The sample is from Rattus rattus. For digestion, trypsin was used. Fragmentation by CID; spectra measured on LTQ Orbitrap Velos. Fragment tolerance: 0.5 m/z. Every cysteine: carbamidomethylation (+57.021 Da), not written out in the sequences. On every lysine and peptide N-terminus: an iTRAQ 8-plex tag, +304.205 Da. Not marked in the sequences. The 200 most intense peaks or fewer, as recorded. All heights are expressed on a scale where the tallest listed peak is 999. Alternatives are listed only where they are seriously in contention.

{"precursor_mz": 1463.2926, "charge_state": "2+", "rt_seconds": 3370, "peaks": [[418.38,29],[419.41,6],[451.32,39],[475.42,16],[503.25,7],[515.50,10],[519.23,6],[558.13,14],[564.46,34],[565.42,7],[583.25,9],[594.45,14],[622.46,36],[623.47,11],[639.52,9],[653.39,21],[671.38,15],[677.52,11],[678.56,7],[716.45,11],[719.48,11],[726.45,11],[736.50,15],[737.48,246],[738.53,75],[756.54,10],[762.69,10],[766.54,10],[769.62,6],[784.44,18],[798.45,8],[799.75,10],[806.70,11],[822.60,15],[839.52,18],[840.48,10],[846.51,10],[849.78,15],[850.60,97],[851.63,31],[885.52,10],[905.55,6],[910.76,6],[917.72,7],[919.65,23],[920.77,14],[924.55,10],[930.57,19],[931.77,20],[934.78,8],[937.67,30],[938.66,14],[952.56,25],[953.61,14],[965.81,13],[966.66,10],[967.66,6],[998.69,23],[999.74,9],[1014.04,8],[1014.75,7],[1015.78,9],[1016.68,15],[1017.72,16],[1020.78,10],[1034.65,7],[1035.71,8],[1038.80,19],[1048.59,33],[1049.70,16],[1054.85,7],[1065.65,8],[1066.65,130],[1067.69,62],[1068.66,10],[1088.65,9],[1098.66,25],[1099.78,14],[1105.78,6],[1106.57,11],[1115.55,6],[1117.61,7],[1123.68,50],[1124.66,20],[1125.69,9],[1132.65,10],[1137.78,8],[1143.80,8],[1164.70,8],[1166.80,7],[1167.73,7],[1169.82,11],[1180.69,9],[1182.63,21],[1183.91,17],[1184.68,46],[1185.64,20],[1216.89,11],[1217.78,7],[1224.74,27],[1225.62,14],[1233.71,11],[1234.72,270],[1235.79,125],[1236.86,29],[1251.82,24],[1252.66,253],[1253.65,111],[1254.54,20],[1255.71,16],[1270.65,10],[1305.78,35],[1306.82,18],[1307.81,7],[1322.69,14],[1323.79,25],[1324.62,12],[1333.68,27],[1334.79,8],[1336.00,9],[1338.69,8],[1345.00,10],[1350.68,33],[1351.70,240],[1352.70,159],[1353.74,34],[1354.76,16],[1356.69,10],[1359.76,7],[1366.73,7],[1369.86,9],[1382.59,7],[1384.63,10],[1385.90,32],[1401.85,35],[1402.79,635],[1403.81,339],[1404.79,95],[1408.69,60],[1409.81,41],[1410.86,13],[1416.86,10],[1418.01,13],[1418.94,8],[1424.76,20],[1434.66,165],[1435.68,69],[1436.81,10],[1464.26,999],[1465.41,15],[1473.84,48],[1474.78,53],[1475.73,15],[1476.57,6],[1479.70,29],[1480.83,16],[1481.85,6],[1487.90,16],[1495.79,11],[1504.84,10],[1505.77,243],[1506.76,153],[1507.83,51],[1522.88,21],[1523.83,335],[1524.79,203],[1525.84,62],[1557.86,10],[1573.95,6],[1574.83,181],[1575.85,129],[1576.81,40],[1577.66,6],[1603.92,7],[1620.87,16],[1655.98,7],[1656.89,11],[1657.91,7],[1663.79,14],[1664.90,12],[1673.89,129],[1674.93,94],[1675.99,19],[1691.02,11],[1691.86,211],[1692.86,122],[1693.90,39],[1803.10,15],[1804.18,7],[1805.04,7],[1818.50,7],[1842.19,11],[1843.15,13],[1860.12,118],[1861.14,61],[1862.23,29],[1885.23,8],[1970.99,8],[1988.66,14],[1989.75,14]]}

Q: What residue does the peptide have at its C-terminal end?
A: Lysine (K).

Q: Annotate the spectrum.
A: y10+ = 1402.79 | y10+ isotope = 1403.81 | b12+ = 1523.83 | y8+ = 1234.72 | b9+ = 1252.66 | b4+ = 737.48 | b12-H2O+ = 1505.77 | b10+ = 1351.70 | b14+ = 1691.86 | b12+ isotope = 1524.79 | y12+ = 1574.83 | b11-H2O+ = 1434.66 | b10+ isotope = 1352.70 | b12-H2O+ isotope = 1506.76 | y6+ or b7+ = 1066.65 | y12+ isotope = 1575.85 | y13+ or b14-H2O+ = 1673.89 | y8+ isotope = 1235.79 | b14+ isotope = 1692.86 | y15+ = 1860.12 | b9+ isotope = 1253.65 | b5+ = 850.60 | b4+ isotope = 738.53 | b11-H2O+ isotope = 1435.68 | y15+ isotope = 1861.14 | y11+ isotope = 1474.78 | b8+ = 1123.68 | y11+ = 1473.84 | y1+ = 451.32 | b3+ = 622.46 | y9+ = 1305.78 | y2+ = 564.46 | y10-NH3+ = 1385.90 | b5+ isotope = 851.63 | b6+ = 937.67 | b1+ = 418.38 | b10-H2O+ = 1333.68 | a9+ = 1224.74 | a10+ = 1323.79 | b6-H2O+ = 919.65 | b8+ isotope = 1124.66 | a11+ = 1424.76 | y15++ = 930.57 | y9+ isotope = 1306.82 | b13+ = 1620.87 | b2+ = 475.42 | a5+ = 822.60 | y14+ = 1803.10 | a3+ = 594.45 | b6+ isotope = 938.66 | b6-H2O+ isotope = 920.77 | b3+ isotope = 623.47 | b10-H2O+ isotope = 1334.79 | y2+ isotope = 565.42 | y14+ isotope = 1804.18 | b1+ isotope = 419.41

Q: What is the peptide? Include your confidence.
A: LGFDISEGEVTAPAPATCQILK 99%

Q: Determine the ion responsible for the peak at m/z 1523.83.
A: The ion b12+ accounts for m/z 1523.83: the first 12 residues (LGFDISEGEVTA), charge 1+.

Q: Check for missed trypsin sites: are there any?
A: Missed sites: 0.

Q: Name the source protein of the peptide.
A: Phospholysine phosphohistidine inorganic pyrophosphate phosphatase (Lhpp, Q5I0D5, Rattus norvegicus), residues 71 to 92; number of other genes with the same peptide: 1.

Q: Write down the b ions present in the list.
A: b1, b2, b3, b4, b5, b6, b8, b9, b10, b12, b13 and b14.